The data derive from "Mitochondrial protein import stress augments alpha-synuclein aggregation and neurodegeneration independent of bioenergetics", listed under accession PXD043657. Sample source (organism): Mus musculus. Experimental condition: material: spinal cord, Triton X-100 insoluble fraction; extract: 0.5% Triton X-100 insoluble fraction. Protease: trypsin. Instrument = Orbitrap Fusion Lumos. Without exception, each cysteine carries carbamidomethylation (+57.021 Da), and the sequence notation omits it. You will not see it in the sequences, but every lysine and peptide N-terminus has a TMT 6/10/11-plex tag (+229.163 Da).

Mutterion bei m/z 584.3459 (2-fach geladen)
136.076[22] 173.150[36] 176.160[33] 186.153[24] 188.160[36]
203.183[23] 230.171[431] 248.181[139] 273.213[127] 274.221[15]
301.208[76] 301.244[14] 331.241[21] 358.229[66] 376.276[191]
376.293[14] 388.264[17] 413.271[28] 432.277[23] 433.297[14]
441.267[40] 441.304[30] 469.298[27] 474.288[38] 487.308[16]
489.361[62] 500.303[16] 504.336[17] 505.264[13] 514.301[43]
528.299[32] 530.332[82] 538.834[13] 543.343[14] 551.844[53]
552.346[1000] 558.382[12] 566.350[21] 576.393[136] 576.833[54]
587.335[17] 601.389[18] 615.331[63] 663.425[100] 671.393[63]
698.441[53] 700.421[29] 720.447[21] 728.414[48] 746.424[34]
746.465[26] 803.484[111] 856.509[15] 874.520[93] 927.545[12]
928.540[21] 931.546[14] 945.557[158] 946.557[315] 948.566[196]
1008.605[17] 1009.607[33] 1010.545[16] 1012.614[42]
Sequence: AGM[Oxidation]SSLK (very high)
Chemical formula: C44[13C]8H92N10[15N]2O15S | Calculated monoisotopic mass: 1166.6735 Da | Precursor error: +3.2 ppm | Matched intensity: 55% | Bond coverage: 6 of 6 | From protein: T-complex protein 1 subunit zeta (Cct6a, P80317) | Residues: 524-530 | Protein's organism: Mus musculus | Observed mass: 1166.677 Da | Stretches of unproven order: none
Matched peaks: p-CH4SO++ 552.346, tag ion 230.171, y1 376.276, y3 576.393, a1 273.213, y6-CH4SO 803.484, y4 663.425, b1 301.208, b2 358.229, b5-CH4SO 615.331, y2 489.361, b6-CH4SO 728.414, b3-CH4SO 441.267, b4-CH4SO 528.299, y5-CH4SO 746.465, b3 505.264, y3-H2O 558.382